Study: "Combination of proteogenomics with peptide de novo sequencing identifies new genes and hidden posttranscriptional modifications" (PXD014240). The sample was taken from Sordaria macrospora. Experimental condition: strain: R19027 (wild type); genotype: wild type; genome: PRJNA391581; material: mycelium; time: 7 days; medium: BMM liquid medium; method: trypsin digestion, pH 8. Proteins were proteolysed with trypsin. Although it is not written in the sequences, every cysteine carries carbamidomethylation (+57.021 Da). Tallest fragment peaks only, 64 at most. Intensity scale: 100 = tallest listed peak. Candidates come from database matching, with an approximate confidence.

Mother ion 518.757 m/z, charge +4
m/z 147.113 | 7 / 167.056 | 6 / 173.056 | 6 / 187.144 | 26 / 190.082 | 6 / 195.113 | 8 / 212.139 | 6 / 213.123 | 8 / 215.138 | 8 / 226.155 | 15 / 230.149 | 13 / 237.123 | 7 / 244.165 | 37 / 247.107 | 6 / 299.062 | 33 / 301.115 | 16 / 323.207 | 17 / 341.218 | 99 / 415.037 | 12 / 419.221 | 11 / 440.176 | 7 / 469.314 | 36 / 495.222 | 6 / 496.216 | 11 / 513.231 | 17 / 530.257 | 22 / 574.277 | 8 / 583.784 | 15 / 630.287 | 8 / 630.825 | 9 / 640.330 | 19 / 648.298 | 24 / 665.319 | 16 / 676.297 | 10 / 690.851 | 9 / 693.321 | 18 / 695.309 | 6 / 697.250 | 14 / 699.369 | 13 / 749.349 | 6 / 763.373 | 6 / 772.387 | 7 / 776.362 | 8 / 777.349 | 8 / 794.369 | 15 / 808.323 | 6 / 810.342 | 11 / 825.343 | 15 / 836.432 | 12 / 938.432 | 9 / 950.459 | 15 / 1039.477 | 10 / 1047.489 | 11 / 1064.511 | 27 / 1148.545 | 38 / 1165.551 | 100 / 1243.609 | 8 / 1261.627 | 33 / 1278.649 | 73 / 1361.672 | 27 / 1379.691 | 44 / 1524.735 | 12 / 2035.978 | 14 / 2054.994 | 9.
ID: TKDGQYTLTNNHDDKPPK, 99%
Modifications: none | Matched intensity: 69% | Cleavages seen: 12 of 17 | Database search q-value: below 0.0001 | Observed mass: 2070.999 Da | Residues the ladder does not order: T1-K2, D3-Q5
Peak identities: 147.113 (y1), 173.056 (int(DG)), 187.144 (int(TL-CO)), 195.113 (int(PP)), 212.139 (b2-H2O), 213.123 (b2-NH3), 215.138 (int(TL)), 226.155 (y2-H2O), 230.149 (b2), 244.165 (y2), 301.115 (int(DGQ)), 323.207 (y3-H2O), 341.218 (y3), 469.314 (y4), 496.216 (int(HDDK)), 513.231 (b5-NH3), 530.257 (b5), 574.277 (y10-H2O 2+), 630.825 (y11-H2O 2+), 676.297 (b6-NH3), 693.321 (b6), 699.369 (y6), 763.373 (y13-NH3 2+), 776.362 (b7-H2O), 777.349 (b7-NH3), 794.369 (b7), 836.432 (y7), 1047.489 (y9-NH3), 1064.511 (y9), 1165.551 (y10), 1261.627 (y11-NH3), 1278.649 (y11), 1361.672 (y12-H2O), 1379.691 (y12), 1524.735 (y13-H2O)